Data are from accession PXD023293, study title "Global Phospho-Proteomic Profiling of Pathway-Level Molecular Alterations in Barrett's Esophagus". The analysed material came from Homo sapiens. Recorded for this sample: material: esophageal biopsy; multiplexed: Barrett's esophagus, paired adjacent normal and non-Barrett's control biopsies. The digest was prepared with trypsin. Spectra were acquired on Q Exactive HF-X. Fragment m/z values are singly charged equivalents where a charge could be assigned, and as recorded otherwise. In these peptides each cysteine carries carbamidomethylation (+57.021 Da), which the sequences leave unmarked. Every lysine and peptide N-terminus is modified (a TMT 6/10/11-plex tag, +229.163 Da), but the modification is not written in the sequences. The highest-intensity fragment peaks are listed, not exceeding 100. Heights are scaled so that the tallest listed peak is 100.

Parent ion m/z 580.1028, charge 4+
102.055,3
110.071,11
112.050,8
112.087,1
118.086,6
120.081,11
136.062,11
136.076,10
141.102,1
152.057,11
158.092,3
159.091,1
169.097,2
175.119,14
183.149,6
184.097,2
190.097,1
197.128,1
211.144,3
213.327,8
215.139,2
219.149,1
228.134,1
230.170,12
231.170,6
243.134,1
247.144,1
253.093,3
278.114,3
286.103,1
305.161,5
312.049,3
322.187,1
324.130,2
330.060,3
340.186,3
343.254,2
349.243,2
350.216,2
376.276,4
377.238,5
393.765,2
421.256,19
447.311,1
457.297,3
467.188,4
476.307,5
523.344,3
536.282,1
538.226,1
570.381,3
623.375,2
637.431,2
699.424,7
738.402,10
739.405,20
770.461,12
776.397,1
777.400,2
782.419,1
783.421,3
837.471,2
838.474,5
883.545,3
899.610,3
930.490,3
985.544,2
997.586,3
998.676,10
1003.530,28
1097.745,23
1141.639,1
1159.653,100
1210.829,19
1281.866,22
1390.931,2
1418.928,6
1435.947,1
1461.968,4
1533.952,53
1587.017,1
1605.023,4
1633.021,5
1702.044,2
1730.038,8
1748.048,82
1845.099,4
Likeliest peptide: KAQLVVIAHDVDPIELV, probability 99%
Modified residues: only the fixed ones; Explained intensity: 46%; Bonds covered: 13 of 16; Protein match: Large ribosomal subunit protein eL8 (RPL7A, P62424); Species: Homo sapiens; Specificity: one end was not made by the enzyme
Assigned peaks:
y1	118.086
y2	231.170
b3^2	393.765
b4	899.610
b5	998.676
b6	1097.745
b7	1210.829
b8	1281.866
b9	1418.928
b10	1533.952
b11	1633.021
b12	1748.048
b13	1845.099
b12-H2O	1730.038
a9	1390.931
a11	1605.023
IAH internal	322.187
AHD internal	324.130
PIE internal	340.186
VIAH internal	421.256
HDVD internal	467.188
imm. E	102.055
imm. H	110.071
tag ion	230.170